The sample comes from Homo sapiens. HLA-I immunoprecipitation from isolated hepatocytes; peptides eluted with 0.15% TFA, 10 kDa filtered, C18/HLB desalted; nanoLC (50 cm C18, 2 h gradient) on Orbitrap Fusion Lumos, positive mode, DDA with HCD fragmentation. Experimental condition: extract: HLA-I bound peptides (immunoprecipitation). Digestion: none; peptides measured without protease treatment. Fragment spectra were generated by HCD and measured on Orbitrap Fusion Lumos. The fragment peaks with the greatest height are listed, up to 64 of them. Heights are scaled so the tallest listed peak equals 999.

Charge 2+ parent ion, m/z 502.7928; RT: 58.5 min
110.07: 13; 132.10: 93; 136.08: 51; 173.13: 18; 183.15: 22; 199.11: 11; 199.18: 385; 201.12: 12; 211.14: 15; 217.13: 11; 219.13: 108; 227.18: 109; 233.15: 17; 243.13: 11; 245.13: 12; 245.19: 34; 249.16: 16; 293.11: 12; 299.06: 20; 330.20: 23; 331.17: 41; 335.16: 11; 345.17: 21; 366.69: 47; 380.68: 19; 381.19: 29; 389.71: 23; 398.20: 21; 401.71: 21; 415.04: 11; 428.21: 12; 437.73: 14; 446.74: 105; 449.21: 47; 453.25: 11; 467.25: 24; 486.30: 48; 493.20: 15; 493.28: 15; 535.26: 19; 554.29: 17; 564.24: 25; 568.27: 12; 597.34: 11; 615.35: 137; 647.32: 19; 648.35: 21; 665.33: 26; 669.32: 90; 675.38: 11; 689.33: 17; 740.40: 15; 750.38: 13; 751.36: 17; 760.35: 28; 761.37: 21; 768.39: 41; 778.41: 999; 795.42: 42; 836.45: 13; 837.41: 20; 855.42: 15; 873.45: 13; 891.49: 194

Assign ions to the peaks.
y1 +L: 132.10
y2 +T: 233.15
y3 +P: 330.20
y4 +R: 486.30
y5 +E: 615.35
y6 +Y: 778.41
y6²⁺: 389.71
y7 +L: 891.49
b2 +LL: 227.18
b5 +YER: 675.38
y5-H2O: 597.34
a2: 199.18
int PT: 199.11
int YE: 293.11
int YER: 449.21
Imm-Y: 136.08

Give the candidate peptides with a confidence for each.
LLYERPTL (99%)
Probably mixed in: LPFIHHEL (2+), giving b2 211.14, y3 398.20, y4 535.26, y5 648.35, y6 795.42